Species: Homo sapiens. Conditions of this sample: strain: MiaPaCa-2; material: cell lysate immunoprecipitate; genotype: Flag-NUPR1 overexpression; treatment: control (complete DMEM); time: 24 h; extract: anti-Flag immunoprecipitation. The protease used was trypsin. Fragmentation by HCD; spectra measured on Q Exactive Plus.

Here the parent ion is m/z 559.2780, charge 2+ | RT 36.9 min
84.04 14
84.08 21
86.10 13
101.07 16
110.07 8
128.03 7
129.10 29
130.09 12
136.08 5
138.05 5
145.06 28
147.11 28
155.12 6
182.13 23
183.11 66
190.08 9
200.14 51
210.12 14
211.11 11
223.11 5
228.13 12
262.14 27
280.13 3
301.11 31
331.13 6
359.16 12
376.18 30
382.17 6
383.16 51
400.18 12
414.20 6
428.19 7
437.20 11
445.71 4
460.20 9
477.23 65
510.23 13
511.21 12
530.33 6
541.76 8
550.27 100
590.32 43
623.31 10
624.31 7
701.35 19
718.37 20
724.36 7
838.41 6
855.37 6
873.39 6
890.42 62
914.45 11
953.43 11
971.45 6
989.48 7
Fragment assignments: 550.27 is p-H2O++; 477.23 is y4+; 890.42 is y7+; 383.16 is b3-NH3+; 200.14 is a2+; 590.32 is y5+; 301.11 is int. D(+57.02)Q; 376.18 is y3+; 129.10 is y1-H2O+; 147.11 is y1+; 262.14 is y2+; 84.08 is immonium K-NH3; 718.37 is y6+; 701.35 is y6-NH3+; 101.07 is a1+; 84.04 is immonium Q-NH3; 210.12 is b2-H2O+; 510.23 is b4-H2O+; 86.10 is immonium L/I; 130.09 is y1-NH3+; 228.13 is b2+; 400.18 is b3+; 359.16 is y3-NH3+; 511.21 is b4-NH3+; 953.43 is b8-H2O+; 437.20 is y7-NH3++; 211.11 is b2-NH3+; 623.31 is b5-H2O+; 460.20 is y4-NH3+; 724.36 is b6-H2O+; 873.39 is y7-NH3+; 382.17 is b3-H2O+; 331.13 is int. TND; 971.45 is b8+; 414.20 is int. D(+57.02)QL; 838.41 is b7-H2O+; 445.71 is y7++
First choice: QVD(+57.02)QLTNDK
Reliability: 90%
Molecular formula: C45H76N14O19 | Mass error: +0.3 ppm | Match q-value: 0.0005 | From protein: Vimentin (VIM, P08670) | Location: 160-168 | Measured neutral mass: 1116.541 Da